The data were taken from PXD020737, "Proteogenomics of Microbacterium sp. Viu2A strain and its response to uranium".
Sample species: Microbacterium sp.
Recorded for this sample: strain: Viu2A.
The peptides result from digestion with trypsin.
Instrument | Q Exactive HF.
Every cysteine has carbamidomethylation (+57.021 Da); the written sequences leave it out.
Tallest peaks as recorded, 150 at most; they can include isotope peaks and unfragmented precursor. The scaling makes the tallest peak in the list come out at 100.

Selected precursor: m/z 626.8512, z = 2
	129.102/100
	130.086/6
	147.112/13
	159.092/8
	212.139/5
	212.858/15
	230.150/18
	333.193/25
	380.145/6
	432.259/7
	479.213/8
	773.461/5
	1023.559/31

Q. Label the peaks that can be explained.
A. 147.112: y1; 333.193: y2; 432.259: y3; 773.461: y6; 1023.559: y8; 230.150: b2; 129.102: y1-H2O; 130.086: y1-NH3; 212.139: b2-H2O; 380.145: int(SYE); 479.213: int(SYEV); 159.092: Imm-W

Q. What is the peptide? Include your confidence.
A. {"TKSYEVIVWK": "99%"}

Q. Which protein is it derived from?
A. HtaA domain-containing protein (NMQ05_02035, A0ACD4B7G2, Microbacterium maritypicum), residues 838 to 847; it is shared, with other genes numbering 2.

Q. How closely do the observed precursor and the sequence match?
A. Calculation gives m/z 626.8504, hence an error of +1.2 ppm.